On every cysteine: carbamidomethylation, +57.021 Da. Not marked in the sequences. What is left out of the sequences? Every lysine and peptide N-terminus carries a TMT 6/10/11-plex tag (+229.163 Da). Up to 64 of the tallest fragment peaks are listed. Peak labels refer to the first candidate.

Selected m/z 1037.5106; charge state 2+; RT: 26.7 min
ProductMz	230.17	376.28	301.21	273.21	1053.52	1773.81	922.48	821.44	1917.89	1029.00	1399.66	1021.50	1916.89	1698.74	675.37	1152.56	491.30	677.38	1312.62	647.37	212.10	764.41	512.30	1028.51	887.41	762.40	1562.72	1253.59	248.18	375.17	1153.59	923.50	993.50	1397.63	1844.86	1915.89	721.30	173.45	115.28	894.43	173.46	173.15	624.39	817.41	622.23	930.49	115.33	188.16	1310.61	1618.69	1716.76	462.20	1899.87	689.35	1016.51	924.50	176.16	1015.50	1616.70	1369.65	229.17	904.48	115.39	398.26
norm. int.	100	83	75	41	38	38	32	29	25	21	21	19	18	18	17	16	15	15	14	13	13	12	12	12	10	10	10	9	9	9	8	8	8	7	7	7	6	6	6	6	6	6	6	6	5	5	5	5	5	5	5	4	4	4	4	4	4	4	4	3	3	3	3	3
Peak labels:
mz,ion
376.28,y1 +K
491.30,y2 +D
677.38,y3 +W
764.41,y4 +S
821.44,y5 +G
922.48,y6 +T
1053.52,y7 +M
1312.62,y9 +CV
1399.66,y10 +S
1562.72,y11 +Y
1773.81,y13 +PN
887.41,y13++
301.21,b1 +A
398.26,b2 +P
512.30,b3 +N
675.37,b4 +Y
762.40,b5 +S
1021.50,b7 +CV
1253.59,b9 +MT
1310.61,b10 +G
1397.63,b11 +S
1698.74,b13 +WD
904.48,y6-H2O
273.21,a1
647.37,a4
993.50,a7
1369.65,a11
1028.51,precursor-H2O++
1029.00,precursor-NH3++
212.10,internal PN
375.17,internal PNY
462.20,internal PNYS
622.23,internal PNYSC
721.30,internal PNYSCV
230.17,tag ion
ID: APNYSCVMTGSWDK (confidence 0.99)
Theoretical neutral mass: 2073.0065 Da; Precursor mass error: +0.1 ppm; Explained intensity: 79%; Backbone bonds with an ion: 12 of 13; Order not fixed by the main ion series: C6-V7

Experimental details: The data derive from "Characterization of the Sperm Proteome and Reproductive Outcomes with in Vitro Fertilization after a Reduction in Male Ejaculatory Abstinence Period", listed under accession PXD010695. The sample was prepared from Homo sapiens. Sample details: material: sperm from semen; clinical group: normal. Digestion of the proteins employed trypsin. The mass spectrometer used was Orbitrap Fusion, with HCD as the fragmentation method.